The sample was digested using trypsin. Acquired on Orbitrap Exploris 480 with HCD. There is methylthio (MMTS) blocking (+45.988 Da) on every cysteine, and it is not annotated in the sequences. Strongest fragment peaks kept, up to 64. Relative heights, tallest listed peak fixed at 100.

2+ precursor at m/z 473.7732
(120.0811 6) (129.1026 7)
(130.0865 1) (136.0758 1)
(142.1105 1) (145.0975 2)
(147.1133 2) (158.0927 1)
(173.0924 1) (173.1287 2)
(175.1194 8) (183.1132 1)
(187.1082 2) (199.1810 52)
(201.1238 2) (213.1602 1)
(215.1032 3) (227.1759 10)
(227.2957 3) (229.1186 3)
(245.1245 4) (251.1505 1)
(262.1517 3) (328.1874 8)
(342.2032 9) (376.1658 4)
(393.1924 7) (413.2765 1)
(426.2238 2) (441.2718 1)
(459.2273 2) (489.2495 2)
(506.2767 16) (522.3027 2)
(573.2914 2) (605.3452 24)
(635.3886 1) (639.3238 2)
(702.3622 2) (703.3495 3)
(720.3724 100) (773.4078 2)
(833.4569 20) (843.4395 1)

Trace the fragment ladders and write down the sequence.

The precursor is at m/z 473.7732, its charge is 2+, and its neutral mass is 945.532 Da.

y series, C-terminal residue first, counted from water plus a proton (19.018):
y1 175.1194: +156.1016 = R
y2 262.1517: +87.0323 = S
y3 393.1924: +131.0407 = M
y4 506.2767: +113.0843 = L/I
y5 605.3452: +99.0685 = V
y6 720.3724: +115.0272 = D
y7 833.4569: +113.0845 = L/I
What remains between the final y ion and the whole peptide (MH+)? 113.08 = L/I

b series, N-terminal end first, starting from the mass of a proton (1.007):
b2 227.1759: +226.1686 = perhaps L/I + L/I
b3 342.2032: +115.0273 = D
b4 441.2718: +99.0686 = V

The match is the peptide IIDVLMSR. Its calculated mass is 945.532 Da. The masses do not tell L from I, so that choice is not read from the ladders.

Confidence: 0.99
Fragment annotation:
158.0927  y1-NH3
175.1194  y1
187.1082  int(DV-CO)
199.1810  a2
201.1238  int(ID-CO)
213.1602  int(VL)
215.1032  int(DV)
227.1759  b2
229.1186  int(ID)
245.1245  y2-NH3
262.1517  y2
328.1874  int(IDV)
342.2032  b3
376.1658  y3-NH3
393.1924  y3
413.2765  a4
441.2718  b4
459.2273  int(DVLM)
489.2495  y4-NH3
506.2767  y4
605.3452  y5
702.3622  y6-H2O
703.3495  y6-NH3
720.3724  y6
833.4569  y7